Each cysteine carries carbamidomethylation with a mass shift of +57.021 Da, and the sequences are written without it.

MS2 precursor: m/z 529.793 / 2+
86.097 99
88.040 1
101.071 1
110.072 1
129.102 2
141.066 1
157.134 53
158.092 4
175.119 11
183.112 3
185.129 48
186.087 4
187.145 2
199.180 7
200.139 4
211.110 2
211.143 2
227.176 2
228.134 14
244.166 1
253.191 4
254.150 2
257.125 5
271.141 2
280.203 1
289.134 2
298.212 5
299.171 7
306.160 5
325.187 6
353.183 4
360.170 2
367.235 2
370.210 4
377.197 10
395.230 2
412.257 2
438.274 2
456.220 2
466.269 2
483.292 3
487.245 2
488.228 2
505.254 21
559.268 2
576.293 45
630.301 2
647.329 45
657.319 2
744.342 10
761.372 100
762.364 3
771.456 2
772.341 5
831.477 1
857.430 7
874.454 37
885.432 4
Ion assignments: 175.119 (y1) | 306.160 (y2) | 377.197 (y3) | 505.254 (y4) | 576.293 (y5) | 647.329 (y6) | 761.372 (y7) | 874.454 (y8) | 185.129 (b2) | 298.212 (b3) | 412.257 (b4) | 483.292 (b5) | 158.092 (y1-NH3) | 289.134 (y2-NH3) | 360.170 (y3-NH3) | 487.245 (y4-H2O) | 488.228 (y4-NH3) | 559.268 (y5-NH3) | 630.301 (y6-NH3) | 744.342 (y7-NH3) | 857.430 (y8-NH3) | 280.203 (b3-H2O) | 395.230 (b4-NH3) | 466.269 (b5-NH3) | 157.134 (a2) | 186.087 (int(NA)) | 199.180 (int(LI-CO)) | 200.139 (int(IN-CO)) | 227.176 (int(LI)) | 228.134 (int(IN)) | 257.125 (int(NAA)) | 271.141 (int(AAQ)) | 299.171 (int(INA)) | 370.210 (int(INAA)) | 86.097 (imm(L/I)) | 101.071 (imm(Q))
Matches:
1) ALINAAQAMR: 0.99
Modified residues: none | Bonds covered: 8 of 9 | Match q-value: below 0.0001 | Protein's organism: Sordaria macrospora | Observed mass: 1057.571 Da

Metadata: The origin of the sample is Sordaria macrospora. Sample details: strain: R19027 (wild type); genotype: wild type; genome: PRJNA391581; material: mycelium; time: 7 days; medium: BMM liquid medium; method: trypsin digestion, pH 8. Proteins were proteolysed with trypsin.